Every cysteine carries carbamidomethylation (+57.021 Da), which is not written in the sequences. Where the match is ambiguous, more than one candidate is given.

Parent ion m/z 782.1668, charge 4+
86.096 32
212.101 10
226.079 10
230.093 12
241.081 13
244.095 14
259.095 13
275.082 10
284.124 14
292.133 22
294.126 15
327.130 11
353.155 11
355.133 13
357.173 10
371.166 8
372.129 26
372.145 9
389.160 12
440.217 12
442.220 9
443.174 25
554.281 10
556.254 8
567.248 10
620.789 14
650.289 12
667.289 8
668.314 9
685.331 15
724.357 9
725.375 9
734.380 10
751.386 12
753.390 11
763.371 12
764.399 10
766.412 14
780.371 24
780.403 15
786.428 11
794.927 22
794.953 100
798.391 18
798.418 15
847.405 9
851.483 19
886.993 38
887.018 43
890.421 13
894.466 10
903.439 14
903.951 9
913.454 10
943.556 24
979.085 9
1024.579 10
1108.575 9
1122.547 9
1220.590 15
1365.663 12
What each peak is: y13(2+) (794.927) | y14(2+) +I (851.483) | y15(2+) +A (886.993) | y16(2+) +L (943.556) | b2 +NP (212.101) | b8 (798.391) | y8-NH3 (1024.579) | y13-NH3(2+) (786.428) | b6-NH3 (567.248) | b7-H2O (667.289) | b8-H2O (780.403) | int. PGE (284.124) | int. PCN (372.129) | int. PCNAL (556.254) | imm. L/I (86.096)
Suggested sequence: NPGESVTLPCNALAIPEAHLSWILPNRR (confidence 60%)
Precursor neutral mass: 3124.638 Da

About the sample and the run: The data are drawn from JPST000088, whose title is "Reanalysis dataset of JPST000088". Species: Homo sapiens. Enzyme: trypsin. The mass spectrometer used for acquisition was TripleTOF 5600.